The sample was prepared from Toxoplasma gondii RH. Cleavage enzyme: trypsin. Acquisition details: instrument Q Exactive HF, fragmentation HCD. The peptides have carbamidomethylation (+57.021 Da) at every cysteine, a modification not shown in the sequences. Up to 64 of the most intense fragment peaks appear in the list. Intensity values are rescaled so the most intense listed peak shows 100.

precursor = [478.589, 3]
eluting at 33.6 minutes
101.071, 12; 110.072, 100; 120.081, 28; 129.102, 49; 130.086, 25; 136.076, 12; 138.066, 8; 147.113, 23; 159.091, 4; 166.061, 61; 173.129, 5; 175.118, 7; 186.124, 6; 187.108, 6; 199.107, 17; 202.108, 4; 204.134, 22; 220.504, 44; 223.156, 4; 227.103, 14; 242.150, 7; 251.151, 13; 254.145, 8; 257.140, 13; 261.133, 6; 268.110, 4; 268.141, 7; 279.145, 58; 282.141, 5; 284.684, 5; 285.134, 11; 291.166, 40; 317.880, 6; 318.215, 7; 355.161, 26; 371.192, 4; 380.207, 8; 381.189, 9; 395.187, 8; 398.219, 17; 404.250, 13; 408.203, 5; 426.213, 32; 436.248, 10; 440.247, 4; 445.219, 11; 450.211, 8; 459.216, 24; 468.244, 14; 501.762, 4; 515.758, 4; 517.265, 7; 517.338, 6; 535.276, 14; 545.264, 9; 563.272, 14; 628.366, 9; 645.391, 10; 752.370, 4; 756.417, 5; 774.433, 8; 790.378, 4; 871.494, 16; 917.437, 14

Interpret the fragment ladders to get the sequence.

The precursor sits at m/z 478.589 with charge 3+, so the neutral mass is 1432.745 Da.

y-ion series, C-terminus onward, starting at 19.018 (water plus a proton):
y1 147.113: +128.095 = K
y2 204.134: +57.021 = G
y3 291.166: +87.032 = S
y4 404.250: +113.084 = L/I
y5 517.338: +113.088 = L/I
y6 645.391: +128.053 = Q
y7 774.433: +129.042 = E
y8 871.494: +97.061 = P
Final y -> MH+: 562.26 = a gap (residues unknown)

b ladder (N-terminus first), start = proton (1.007):
b1 166.061: +165.054 = H with the terminal +27.99
b2 279.145: +113.084 = L/I
b3 426.213: +147.068 = F
b4 563.272: +137.059 = H

The peptide that matches is [Formyl]-HLFHPEQLISGK, with a calculated mass of 1432.746 Da. These steps cannot tell L from I.

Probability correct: 85%
Matched peaks: [(110.07, "immonium H"), (166.06, "b1"), (279.15, "b2"), (129.10, "y1-H2O"), (291.17, "y3"), (426.21, "b3"), (120.08, "immonium F"), (355.16, "int(PEQ)"), (130.09, "y1-NH3"), (459.22, "b7^2+"), (147.11, "y1"), (204.13, "y2"), (199.11, "int(PE-CO)"), (398.22, "a3"), (871.49, "y8"), (563.27, "b4"), (468.24, "int(PEQL)"), (535.28, "a4"), (227.10, "int(PE)"), (257.14, "int(FH-CO)"), (251.15, "a2"), (404.25, "y4"), (101.07, "immonium Q"), (285.13, "int(FH)"), (645.39, "y6"), (436.25, "y8^2+"), (545.26, "b4-H2O"), (628.37, "y6-NH3"), (138.07, "a1"), (774.43, "y7"), (395.19, "b6^2+"), (450.21, "b7-H2O^2+"), (242.15, "int(QL)"), (186.12, "y2-H2O"), (187.11, "y2-NH3"), (261.13, "b2-H2O"), (517.34, "y5"), (408.20, "b3-H2O"), (282.14, "b4^2+"), (756.42, "y7-H2O"), (371.19, "int(EQL)"), (515.76, "b8^2+")]